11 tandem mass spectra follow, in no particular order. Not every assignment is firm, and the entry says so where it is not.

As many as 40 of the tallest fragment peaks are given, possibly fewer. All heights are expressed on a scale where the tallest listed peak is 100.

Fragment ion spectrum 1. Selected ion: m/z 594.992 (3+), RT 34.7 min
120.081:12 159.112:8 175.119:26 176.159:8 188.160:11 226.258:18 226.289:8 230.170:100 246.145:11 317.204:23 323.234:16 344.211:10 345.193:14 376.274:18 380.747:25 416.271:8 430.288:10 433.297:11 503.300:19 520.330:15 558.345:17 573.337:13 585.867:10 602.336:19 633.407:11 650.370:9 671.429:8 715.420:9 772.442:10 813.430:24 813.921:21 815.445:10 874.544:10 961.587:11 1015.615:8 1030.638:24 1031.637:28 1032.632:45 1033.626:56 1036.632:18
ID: unknown

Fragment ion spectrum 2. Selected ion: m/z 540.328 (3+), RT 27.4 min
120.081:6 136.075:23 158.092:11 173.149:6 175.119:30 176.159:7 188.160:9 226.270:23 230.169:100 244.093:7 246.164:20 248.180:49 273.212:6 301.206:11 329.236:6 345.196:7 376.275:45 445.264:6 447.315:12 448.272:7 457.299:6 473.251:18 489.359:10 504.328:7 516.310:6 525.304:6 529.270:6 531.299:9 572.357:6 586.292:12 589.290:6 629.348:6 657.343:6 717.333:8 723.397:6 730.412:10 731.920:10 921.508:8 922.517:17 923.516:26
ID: unknown

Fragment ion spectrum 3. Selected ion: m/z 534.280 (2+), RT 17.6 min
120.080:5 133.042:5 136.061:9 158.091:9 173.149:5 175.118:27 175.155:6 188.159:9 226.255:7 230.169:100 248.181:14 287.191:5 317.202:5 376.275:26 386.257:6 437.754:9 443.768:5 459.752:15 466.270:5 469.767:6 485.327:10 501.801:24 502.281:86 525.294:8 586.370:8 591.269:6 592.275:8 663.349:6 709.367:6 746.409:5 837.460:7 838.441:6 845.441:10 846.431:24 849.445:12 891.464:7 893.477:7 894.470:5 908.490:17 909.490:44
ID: [+229.1629]-GVVTC[+57.0215]M[+15.9949]R
Posterior probability: 85%
Peaks accounted for:
120.080 5 n/a
133.042 5 C(cam) immonium
136.061 9 n/a
158.091 9 y1-17
173.149 5 n/a
175.118 27 y1
175.155 6 n/a
188.159 9 n/a
226.255 7 n/a
230.169 100 cleaved tag
248.181 14 n/a
287.191 5 b1
317.202 5 n/a
376.275 26 n/a
386.257 6 b2
437.754 9 n/a
443.768 5 n/a
459.752 15 n/a
466.270 5 n/a
469.767 6 n/a
485.327 10 b3
501.801 24 n/a
502.281 86 p-64^2+
525.294 8 n/a
586.370 8 b4
591.269 6 n/a
592.275 8 n/a
663.349 6 n/a
709.367 6 n/a
746.409 5 b5
837.460 7 n/a
838.441 6 n/a
845.441 10 n/a
846.431 24 n/a
849.445 12 n/a
891.464 7 n/a
893.477 7 n/a
894.470 5 n/a
908.490 17 n/a
909.490 44 n/a

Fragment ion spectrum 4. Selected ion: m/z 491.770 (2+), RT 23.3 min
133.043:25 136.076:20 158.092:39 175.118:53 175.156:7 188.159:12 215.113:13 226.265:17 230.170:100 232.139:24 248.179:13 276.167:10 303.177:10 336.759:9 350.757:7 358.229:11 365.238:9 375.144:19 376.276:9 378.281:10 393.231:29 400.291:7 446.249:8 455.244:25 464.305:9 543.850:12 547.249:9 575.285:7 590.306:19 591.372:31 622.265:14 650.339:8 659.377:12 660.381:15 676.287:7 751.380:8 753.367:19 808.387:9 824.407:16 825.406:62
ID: no peptide assigned

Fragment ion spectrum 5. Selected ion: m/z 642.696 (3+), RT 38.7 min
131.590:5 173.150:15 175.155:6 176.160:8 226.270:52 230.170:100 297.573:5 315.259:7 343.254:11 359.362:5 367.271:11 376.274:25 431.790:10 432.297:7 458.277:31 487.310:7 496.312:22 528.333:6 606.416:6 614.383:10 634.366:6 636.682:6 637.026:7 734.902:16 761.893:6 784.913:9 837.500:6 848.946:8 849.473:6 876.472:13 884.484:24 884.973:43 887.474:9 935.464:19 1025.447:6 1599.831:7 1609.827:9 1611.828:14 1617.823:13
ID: [+229.1629]-LDFNTDEEK[+229.1629]K[+229.1629]
Posterior probability: 90%
Peaks accounted for:
131.590 5 n/a
173.150 15 n/a
175.155 6 n/a
176.160 8 n/a
226.270 52 n/a
230.170 100 cleaved tag
297.573 5 n/a
315.259 7 a1
343.254 11 b1
359.362 5 n/a
367.271 11 y2^2+
376.274 25 y1
431.790 10 y3^2+
432.297 7 n/a
458.277 31 b2
487.310 7 y4-18^2+
496.312 22 y4^2+
528.333 6 n/a
606.416 6 n/a
614.383 10 n/a
634.366 6 n/a
636.682 6 n/a
637.026 7 p-17^3+
734.902 16 y8^2+
761.893 6 n/a
784.913 9 n/a
837.500 6 n/a
848.946 8 n/a
849.473 6 n/a
876.472 13 n/a
884.484 24 n/a
884.973 43 n/a
887.474 9 n/a
935.464 19 b6
1025.447 6 n/a
1599.831 7 n/a
1609.827 9 n/a
1611.828 14 n/a
1617.823 13 n/a

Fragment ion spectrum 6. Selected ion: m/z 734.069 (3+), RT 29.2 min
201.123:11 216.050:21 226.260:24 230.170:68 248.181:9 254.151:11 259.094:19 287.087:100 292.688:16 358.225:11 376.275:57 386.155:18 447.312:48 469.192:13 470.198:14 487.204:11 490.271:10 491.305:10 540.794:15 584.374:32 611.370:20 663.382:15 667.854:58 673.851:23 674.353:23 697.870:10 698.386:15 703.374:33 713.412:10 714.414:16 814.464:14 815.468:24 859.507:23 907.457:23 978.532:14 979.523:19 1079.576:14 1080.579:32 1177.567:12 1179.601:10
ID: [+229.1629]-QGPVSQSATQQPVTADK[+229.1629]
Posterior probability: 80%
Peaks accounted for:
201.123 11 n/a
216.050 21 n/a
226.260 24 n/a
230.170 68 cleaved tag
248.181 9 n/a
254.151 11 n/a
259.094 19 n/a
287.087 100 n/a
292.688 16 n/a
358.225 11 b1
376.275 57 y1
386.155 18 n/a
447.312 48 n/a
469.192 13 n/a
470.198 14 n/a
487.204 11 n/a
490.271 10 n/a
491.305 10 y2
540.794 15 n/a
584.374 32 n/a
611.370 20 b4
663.382 15 y4
667.854 58 n/a
673.851 23 n/a
674.353 23 n/a
697.870 10 n/a
698.386 15 n/a
703.374 33 n/a
713.412 10 n/a
714.414 16 n/a
814.464 14 n/a
815.468 24 n/a
859.507 23 y6
907.457 23 n/a
978.532 14 n/a
979.523 19 n/a
1079.576 14 n/a
1080.579 32 n/a
1177.567 12 n/a
1179.601 10 n/a

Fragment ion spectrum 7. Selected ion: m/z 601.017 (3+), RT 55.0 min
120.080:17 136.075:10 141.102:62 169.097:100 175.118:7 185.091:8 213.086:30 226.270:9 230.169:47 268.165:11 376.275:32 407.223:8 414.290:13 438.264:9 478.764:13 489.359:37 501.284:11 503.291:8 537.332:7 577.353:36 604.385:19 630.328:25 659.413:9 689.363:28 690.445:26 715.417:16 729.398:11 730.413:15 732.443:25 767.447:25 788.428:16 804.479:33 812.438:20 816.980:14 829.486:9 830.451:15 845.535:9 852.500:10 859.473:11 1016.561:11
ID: unidentified

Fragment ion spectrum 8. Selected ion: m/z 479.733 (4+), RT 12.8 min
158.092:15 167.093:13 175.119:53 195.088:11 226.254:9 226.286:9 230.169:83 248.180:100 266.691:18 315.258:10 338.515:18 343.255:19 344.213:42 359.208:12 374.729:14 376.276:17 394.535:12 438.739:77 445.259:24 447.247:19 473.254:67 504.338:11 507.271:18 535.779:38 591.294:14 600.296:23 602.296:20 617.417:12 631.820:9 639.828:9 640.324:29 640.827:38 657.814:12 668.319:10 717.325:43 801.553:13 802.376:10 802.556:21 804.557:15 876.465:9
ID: unidentified

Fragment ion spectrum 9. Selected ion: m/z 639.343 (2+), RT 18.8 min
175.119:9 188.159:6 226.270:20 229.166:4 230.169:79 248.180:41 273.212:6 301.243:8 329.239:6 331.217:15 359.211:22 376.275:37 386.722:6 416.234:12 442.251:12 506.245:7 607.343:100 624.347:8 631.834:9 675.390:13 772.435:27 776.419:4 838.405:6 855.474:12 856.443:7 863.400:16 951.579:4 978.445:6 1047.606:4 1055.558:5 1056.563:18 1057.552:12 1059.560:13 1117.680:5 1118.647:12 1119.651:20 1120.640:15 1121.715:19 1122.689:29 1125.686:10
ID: [+229.1629]-EM[+15.9949]PPSDK[+229.1629]
Posterior probability: 60%
Peaks accounted for:
175.119 9 n/a
188.159 6 n/a
226.270 20 n/a
229.166 4 n/a
230.169 79 cleaved tag
248.180 41 n/a
273.212 6 n/a
301.243 8 n/a
329.239 6 n/a
331.217 15 a1
359.211 22 b1
376.275 37 y1
386.722 6 y5^2+
416.234 12 n/a
442.251 12 b2-64
506.245 7 b2
607.343 100 p-64^2+
624.347 8 n/a
631.834 9 n/a
675.390 13 y4
772.435 27 y5
776.419 4 n/a
838.405 6 b6-64
855.474 12 y6-64
856.443 7 n/a
863.400 16 n/a
951.579 4 n/a
978.445 6 n/a
1047.606 4 n/a
1055.558 5 n/a
1056.563 18 n/a
1057.552 12 n/a
1059.560 13 n/a
1117.680 5 n/a
1118.647 12 n/a
1119.651 20 n/a
1120.640 15 n/a
1121.715 19 n/a
1122.689 29 n/a
1125.686 10 n/a

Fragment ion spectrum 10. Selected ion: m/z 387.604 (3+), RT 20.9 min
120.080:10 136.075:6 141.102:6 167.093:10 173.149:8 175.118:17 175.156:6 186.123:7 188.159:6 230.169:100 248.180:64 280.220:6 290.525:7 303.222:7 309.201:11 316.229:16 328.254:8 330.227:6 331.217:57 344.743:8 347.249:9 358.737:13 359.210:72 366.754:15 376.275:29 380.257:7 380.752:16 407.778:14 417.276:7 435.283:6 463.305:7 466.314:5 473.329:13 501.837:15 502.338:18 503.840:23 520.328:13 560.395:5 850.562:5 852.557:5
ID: not identified

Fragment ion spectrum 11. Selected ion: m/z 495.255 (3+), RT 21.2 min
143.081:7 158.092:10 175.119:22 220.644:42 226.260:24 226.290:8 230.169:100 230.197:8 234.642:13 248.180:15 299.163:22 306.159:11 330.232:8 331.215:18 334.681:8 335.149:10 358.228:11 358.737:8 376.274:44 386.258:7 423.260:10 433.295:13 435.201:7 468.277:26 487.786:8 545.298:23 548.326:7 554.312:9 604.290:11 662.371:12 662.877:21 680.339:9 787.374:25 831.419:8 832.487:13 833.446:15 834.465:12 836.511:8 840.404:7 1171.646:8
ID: none found

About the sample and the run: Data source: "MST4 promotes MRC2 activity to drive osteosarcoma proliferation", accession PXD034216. The biological material was derived from Homo sapiens. Digestion enzyme: trypsin. Acquired on Orbitrap Fusion with HCD.